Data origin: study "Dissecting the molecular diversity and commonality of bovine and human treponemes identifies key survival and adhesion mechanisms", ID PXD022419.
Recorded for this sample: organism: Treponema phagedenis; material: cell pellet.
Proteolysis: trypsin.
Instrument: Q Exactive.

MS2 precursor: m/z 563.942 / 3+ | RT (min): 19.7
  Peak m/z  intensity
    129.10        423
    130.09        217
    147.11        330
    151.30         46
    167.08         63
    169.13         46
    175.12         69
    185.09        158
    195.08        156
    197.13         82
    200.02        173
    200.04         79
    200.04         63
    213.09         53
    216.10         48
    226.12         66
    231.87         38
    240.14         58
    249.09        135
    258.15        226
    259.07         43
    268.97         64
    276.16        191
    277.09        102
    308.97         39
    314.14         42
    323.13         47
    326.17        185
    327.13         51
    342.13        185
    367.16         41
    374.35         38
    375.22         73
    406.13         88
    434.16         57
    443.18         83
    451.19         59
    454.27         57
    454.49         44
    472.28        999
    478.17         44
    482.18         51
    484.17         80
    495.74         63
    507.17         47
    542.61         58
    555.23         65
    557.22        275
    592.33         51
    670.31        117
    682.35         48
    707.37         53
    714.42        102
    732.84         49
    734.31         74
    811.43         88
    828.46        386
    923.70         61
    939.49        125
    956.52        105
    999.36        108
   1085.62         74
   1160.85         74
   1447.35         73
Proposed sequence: M[Oxidation]EETNLQNNKPVEK, probability 99%
Mods: oxidation on M1 | Molecular formula: C69H116N20O27S | Neutral mass: 1688.804 Da
Fragment assignments: 129.10 [y1-H2O], 130.09 [y1-NH3], 147.11 [y1], 169.13 [internal PV-CO], 197.13 [internal PV], 213.09 [b2-CH4SO], 216.10 [internal TN], 249.09 [a2], 258.15 [y2-H2O], 259.07 [b2-H2O], 276.16 [y2], 277.09 [b2], 326.17 [internal PVE], 342.13 [b3-CH4SO], 375.22 [y3], 406.13 [b3], 443.18 [b4-CH4SO], 454.27 [y4-H2O], 472.28 [y4], 507.17 [b4], 542.61 [precursor-CH4SO 3+], 557.22 [b5-CH4SO], 670.31 [b6-CH4SO], 707.37 [y12 2+], 714.42 [y6], 734.31 [b6], 811.43 [y7-NH3], 828.46 [y7], 939.49 [y8-NH3], 956.52 [y8]